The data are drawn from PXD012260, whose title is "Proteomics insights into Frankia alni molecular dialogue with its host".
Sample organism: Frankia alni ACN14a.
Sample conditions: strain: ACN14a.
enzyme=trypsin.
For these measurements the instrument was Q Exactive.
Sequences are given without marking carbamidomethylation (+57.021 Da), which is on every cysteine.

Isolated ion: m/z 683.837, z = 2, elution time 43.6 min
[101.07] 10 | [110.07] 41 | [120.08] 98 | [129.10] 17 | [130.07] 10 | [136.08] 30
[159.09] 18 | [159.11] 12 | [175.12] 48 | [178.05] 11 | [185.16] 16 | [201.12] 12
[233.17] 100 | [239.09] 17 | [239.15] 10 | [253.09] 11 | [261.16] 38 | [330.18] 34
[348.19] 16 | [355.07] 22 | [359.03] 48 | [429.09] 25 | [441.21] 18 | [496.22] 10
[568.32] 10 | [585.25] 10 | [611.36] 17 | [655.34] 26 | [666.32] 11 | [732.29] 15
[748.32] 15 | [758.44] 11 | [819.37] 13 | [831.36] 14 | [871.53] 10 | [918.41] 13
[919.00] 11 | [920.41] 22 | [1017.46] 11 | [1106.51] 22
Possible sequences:
* FLSVTAYGSHDVA | 99%
Mods: none | Cleavages seen: 6 of 12 | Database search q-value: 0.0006 | Species: Frankia alni | Neutral mass: 1365.659 Da
Assignments: {"441.21": "y4", "748.32": "y7", "819.37": "y8", "920.41": "y9", "1106.51": "y11", "261.16": "b2", "348.19": "b3", "330.18": "b3-18", "233.17": "a2", "201.12": "internal-LS", "253.09": "internal-HD", "110.07": "Imm-H", "120.08": "Imm-F", "136.08": "Imm-Y"}